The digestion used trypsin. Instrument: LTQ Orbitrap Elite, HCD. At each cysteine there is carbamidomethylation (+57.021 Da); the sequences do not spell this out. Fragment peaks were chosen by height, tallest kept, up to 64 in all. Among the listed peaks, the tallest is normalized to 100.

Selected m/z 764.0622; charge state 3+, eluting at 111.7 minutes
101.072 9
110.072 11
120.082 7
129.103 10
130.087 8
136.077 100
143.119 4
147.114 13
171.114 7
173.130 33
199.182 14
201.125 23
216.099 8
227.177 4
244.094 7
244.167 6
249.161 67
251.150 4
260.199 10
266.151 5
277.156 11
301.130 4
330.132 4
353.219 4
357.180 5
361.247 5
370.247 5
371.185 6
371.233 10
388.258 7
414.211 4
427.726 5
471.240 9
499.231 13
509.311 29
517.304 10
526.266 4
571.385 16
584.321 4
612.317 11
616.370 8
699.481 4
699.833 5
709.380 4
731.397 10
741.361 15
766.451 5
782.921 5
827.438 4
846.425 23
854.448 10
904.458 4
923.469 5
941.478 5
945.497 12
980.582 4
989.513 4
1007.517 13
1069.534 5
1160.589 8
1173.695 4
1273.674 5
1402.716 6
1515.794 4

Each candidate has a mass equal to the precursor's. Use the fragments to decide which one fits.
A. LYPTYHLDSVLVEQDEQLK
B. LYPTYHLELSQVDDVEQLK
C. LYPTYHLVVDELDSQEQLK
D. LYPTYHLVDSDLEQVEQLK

LYPTYHLELSQVDDVEQLK, labeled B.

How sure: high
Matched peaks: 101.072 is imm. Q; 110.072 is imm. H; 129.103 is y1-H2O+; 130.087 is y1-NH3+; 136.077 is imm. Y; 147.114 is y1+; 173.130 is LS-CO internal; 201.125 is LS internal; 216.099 is SQ internal; 249.161 is a2+; 251.150 is HL internal; 260.199 is y2+; 277.156 is b2+; 301.130 is YH internal; 330.132 is VDD internal; 357.180 is VEQ internal; 370.247 is y3-H2O+; 371.233 is y3-NH3+; 388.258 is y3+; 499.231 is PTYH internal; 517.304 is y4+; 612.317 is PTYHL internal; 616.370 is y5+; 731.397 is y6+; 741.361 is PTYHLE internal; 846.425 is y7+; 945.497 is y8+; 1007.517 is y17++; 1160.589 is y10+; 1273.674 is y11+; 1402.716 is y12+; 1515.794 is y13+